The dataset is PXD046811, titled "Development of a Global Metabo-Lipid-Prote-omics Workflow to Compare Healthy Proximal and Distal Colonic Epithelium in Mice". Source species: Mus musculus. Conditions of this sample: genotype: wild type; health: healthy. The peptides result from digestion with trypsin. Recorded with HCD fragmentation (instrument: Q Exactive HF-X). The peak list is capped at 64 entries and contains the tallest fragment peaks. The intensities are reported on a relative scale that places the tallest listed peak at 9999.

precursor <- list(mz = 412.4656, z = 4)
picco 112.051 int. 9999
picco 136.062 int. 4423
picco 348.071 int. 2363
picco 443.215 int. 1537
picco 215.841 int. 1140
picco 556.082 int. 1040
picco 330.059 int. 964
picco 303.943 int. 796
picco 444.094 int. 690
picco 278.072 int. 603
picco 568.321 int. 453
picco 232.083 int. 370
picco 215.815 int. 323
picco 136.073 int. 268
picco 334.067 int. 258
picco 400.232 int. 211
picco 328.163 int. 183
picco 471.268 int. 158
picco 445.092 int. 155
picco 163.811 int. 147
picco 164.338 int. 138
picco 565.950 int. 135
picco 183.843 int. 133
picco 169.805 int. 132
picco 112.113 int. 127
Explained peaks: y4 (400.23), y5 (471.27), y6 (568.32), b8²⁺ (443.22), b9³⁺ (328.16)
Call: HAHHHPPAPPPAAGPR
Confidence in the match: 90%
Mods: none
Calculated monoisotopic mass: 1645.8338 Da
Explained intensity: 9%
Bond coverage: 5 of 15
Protein match: Krueppel-like factor 5 (Klf5, Q9Z0Z7)
Position in protein: 53-68
Precursor neutral mass: 1645.833 Da
Residues the ladder does not order: H1-A8, A13-R16